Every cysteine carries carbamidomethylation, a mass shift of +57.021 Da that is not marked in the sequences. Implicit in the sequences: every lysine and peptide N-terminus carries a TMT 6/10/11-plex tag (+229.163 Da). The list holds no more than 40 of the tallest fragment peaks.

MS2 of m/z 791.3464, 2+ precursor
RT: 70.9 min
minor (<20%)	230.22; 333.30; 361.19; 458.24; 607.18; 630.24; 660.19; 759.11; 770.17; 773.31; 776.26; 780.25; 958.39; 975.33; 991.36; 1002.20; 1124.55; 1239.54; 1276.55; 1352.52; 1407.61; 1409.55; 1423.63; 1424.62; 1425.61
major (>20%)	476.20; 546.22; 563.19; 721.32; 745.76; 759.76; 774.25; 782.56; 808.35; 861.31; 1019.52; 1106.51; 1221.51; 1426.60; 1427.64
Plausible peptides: {"MDMNSPNPCMR": 0.99}
Calculated monoisotopic mass: 1580.6771 Da; Precursor mass error: +0.7 ppm
Assigned peaks:
333.30  a1
361.19  b1
458.24  b2-H2O
476.20  b2
546.22  y4-NH3
563.19  y4
607.18  b3
660.19  y5-NH3
721.32  b4
774.25  y6
782.56  p-H2O^2+
808.35  b5
861.31  y7
958.39  y8-NH3
975.33  y8
991.36  a7
1019.52  b7
1106.51  y9
1221.51  y10
1276.55  b9
1407.61  b10

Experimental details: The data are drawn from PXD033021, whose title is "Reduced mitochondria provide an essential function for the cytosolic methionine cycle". Sample from Paratrimastix pyriformis. The sample: material: cells; tmt channels: differential centrifugation subcellular fractions (LOPIT). The sample was digested using trypsin. Which instrument and fragmentation? Orbitrap Fusion and CID. Fragment tolerance: 0.5 m/z.